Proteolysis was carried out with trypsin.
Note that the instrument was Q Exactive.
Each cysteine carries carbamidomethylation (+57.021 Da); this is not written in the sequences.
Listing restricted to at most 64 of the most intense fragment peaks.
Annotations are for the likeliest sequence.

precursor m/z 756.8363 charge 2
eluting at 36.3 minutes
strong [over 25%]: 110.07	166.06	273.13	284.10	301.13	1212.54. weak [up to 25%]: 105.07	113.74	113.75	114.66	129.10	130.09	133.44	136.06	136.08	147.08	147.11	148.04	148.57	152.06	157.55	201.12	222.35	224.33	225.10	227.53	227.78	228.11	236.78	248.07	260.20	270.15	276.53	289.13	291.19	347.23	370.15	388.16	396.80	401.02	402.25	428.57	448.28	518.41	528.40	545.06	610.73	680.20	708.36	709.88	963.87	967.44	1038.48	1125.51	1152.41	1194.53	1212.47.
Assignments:
110.07	imm. H
129.10	y1-18
130.09	y1-17
136.08	imm. Y
147.11	y1
201.12	internal-SL
225.10	internal-HS
260.20	y2
273.13	a2
301.13	b2
347.23	y3
370.15	b3-18
388.16	b3
448.28	y4
708.36	y6
967.44	y9
1038.48	y10
1125.51	y11
1194.53	y12-18
1212.54	y12
Peptide candidates: {"YHSSASGDEMTSLK": "99%"}
Mods: none | Chemical formula: C62H97N17O25S | Theoretical neutral mass: 1511.6562 Da | Precursor mass error: +1.2 ppm | Intensity explained: 61% | Bonds covered: 9 of 13 | Stretches of unproven order: Y1-H2, S6-D8, E9-M10